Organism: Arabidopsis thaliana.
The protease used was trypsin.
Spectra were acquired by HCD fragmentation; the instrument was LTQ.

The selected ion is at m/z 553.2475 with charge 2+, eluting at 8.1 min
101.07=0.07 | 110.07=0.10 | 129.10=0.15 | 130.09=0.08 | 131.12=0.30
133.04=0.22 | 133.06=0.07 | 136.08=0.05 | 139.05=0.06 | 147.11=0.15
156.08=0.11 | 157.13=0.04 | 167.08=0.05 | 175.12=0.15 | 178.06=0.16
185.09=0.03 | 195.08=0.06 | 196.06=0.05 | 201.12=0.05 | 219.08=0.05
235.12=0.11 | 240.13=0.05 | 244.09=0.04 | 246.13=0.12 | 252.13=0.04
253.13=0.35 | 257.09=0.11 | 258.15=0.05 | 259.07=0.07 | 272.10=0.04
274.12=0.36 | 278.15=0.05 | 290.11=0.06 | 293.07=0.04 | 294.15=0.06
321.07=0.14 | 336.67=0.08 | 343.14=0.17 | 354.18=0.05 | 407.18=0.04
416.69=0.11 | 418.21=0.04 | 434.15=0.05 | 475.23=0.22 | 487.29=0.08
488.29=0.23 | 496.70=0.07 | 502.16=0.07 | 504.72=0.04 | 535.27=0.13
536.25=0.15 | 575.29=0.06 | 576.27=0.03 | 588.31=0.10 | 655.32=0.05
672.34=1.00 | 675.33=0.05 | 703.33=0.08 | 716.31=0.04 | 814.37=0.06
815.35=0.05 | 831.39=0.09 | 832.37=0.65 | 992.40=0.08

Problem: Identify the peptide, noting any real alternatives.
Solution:
1. IC[Carbamidomethyl]C[Carbamidomethyl]PSNQAR (confidence 99%)

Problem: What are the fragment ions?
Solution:
101.07,immonium Q
133.04,immonium C(cam)
175.12,y1
246.13,a2
274.12,b2
336.67,y6²⁺
416.69,y7²⁺
434.15,b3
496.70,y8²⁺
575.29,y5
655.32,y6-NH3
672.34,y6
814.37,y7-H2O
815.35,y7-NH3
832.37,y7
992.40,y8

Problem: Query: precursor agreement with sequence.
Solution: Calculated m/z: 553.2475; error: 0.0 ppm.

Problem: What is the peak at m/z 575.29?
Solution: The m/z 575.29 peak is y5, meaning the last 5 residues (SNQAR), charge 1+.

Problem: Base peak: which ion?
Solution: At m/z 672.34: y6, corresponding to the last 6 residues (PSNQAR), charge 1+.